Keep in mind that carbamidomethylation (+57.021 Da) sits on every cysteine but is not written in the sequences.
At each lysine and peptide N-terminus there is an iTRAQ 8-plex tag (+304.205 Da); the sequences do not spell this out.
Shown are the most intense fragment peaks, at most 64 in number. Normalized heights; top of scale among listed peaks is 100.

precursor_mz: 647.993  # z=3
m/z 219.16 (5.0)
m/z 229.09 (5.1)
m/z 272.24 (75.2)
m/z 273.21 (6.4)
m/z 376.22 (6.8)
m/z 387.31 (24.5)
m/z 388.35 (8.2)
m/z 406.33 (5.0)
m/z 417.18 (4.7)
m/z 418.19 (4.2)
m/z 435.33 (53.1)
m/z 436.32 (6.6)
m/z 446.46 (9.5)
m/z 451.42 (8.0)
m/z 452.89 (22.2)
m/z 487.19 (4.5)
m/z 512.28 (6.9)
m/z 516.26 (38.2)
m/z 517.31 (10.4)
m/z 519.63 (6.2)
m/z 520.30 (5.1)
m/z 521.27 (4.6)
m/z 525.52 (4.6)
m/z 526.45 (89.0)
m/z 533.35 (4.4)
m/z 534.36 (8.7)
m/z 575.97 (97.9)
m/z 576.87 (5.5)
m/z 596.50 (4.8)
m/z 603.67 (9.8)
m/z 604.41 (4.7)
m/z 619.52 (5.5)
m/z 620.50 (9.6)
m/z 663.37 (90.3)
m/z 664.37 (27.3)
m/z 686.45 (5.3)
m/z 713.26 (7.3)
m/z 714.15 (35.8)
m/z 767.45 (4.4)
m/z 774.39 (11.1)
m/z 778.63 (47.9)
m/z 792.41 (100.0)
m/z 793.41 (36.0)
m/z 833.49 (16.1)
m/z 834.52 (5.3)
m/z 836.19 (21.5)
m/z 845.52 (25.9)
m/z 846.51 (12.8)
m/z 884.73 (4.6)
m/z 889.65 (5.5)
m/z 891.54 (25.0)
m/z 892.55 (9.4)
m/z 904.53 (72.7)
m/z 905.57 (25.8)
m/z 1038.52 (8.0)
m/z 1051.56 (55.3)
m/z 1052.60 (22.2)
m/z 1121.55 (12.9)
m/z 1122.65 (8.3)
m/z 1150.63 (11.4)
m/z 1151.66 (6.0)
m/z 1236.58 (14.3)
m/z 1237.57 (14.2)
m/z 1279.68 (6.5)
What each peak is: y2 +PR = 272.24 | y3 +D = 387.31 | y4 +E = 516.26 | y5 +F = 663.37 | y6 +E = 792.41 | y7 +V = 891.54 | y7 2+ = 446.46 | y8 +F = 1038.52 | b4 = 686.45 | b5 +F = 833.49 | b6 +A = 904.53 | b6 2+ = 452.89 | b7 +F = 1051.56 | b7 2+ = 526.45 | b8 +V = 1150.63 | b8 2+ = 575.97 | b9 +E = 1279.68 | b11 2+ +FE = 778.63 | b12 2+ +D = 836.19 | b13 2+ +P = 884.73 | y6-H2O = 774.39 | b10 2+ or y12 2+ = 714.15 | y3 isotope = 388.35 | y4 isotope = 517.31 | y5 isotope = 664.37 | y6 isotope = 793.41 | b5 isotope = 834.52 | y7 isotope = 892.55 | b6 isotope = 905.57 | b7 isotope = 1052.60 | b8 isotope = 1151.66
Best hit: NPP(ox)GFAFVEFEDPR
P(correct): 50%
Runners-up: NP(ox)PGFAFVEFEDPR, 5%

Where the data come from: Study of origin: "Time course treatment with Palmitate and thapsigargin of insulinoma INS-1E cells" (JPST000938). Species sampled: Rattus rattus. Recorded for this sample: material: INS-1E insulinoma cells; strain: INS-1E. The peptides result from digestion with trypsin. Peptides were fragmented with CID and the spectra were recorded on LTQ Orbitrap Velos. MS2 resolution: low (0.5 m/z tolerance).